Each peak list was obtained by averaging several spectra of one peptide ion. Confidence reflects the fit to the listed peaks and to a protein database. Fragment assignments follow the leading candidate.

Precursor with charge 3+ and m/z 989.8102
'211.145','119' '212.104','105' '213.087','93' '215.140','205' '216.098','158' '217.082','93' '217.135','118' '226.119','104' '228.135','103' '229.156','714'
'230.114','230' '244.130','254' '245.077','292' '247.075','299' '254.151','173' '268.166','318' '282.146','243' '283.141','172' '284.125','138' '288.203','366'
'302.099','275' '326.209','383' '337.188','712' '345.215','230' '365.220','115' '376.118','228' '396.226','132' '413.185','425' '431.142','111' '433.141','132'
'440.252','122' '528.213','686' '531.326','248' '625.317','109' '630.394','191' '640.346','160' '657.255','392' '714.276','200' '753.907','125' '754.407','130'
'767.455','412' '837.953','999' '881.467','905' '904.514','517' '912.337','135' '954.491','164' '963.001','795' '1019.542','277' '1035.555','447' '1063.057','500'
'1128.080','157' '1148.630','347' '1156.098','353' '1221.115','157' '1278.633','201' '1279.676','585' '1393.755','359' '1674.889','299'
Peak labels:
288.203,y_2
531.326,y_5
630.394,y_6
767.455,y_7
904.514,y_8
1035.555,y_9
1148.630,y_10
1279.676,y_11
640.346,y_11++
753.907,y_13++
1674.889,y_15
837.953,y_15++
881.467,y_16++
963.001,y_17++
1019.542,y_18++
1063.057,y_19++
1156.098,y_21++
282.146,b_3
413.185,b_4
528.213,b_5
657.255,b_6
714.276,b_7
954.491,y_17-NH3++
912.337,b_9-H2O
254.151,a_3
217.082,internal ES
226.119,internal TAA-H2O
228.135,internal NI
244.130,internal TAA
245.077,internal DE
247.075,internal MD
283.141,internal PAN
302.099,internal DEG
376.118,internal MDE
396.226,internal PANI
431.142,internal DEGE
433.141,internal MDEG
754.407,y_13++ isotope
Peptide: E[Glu->pyro-Glu]GIMDEGESLYSPANIMLMHHVTAALR (99%)
Intensity explained: 72%; Source protein: Protein translocase subunit SecA (secA, P10408); Protein positions: 289-315; Protein's organism: Escherichia coli

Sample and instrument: Source species: Escherichia coli. The data were collected using HCD fragmentation.